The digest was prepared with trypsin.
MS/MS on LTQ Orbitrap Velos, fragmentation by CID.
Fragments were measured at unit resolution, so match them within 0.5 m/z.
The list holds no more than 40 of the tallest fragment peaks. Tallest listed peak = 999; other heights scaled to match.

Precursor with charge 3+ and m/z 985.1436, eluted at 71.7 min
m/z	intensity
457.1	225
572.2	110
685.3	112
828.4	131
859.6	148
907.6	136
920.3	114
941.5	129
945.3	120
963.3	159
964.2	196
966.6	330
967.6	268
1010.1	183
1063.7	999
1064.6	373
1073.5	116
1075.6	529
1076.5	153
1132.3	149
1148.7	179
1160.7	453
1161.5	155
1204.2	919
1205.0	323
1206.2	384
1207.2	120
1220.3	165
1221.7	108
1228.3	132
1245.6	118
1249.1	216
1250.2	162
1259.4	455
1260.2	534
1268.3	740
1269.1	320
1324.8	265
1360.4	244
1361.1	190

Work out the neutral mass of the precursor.
The expression (m/z − 1.00728) × 3 evaluates to 2952.409 Da.

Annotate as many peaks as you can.
457.1 = y4, 572.2 = y5, 685.3 = y6, 945.3 = y8, 1073.5 = y9, 1245.6 = y11, 859.6 = y15^2, 966.6 = y17^2, 1010.1 = y18^2, 1075.6 = y19^2, 1132.3 = y20^2, 1160.7 = y21^2, 1204.2 = y22^2, 1268.3 = y23^2, 1324.8 = y24^2, 1360.4 = y25^2, 1249.1 = b23^2

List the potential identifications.
YAAIQSGIMSTIHAYTGDQM[+15.9949]ILDGPQR (0.99)

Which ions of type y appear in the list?
y4, y5, y6, y8, y9, y11, y15, y17, y18, y19, y20, y21, y22, y23, y24 and y25.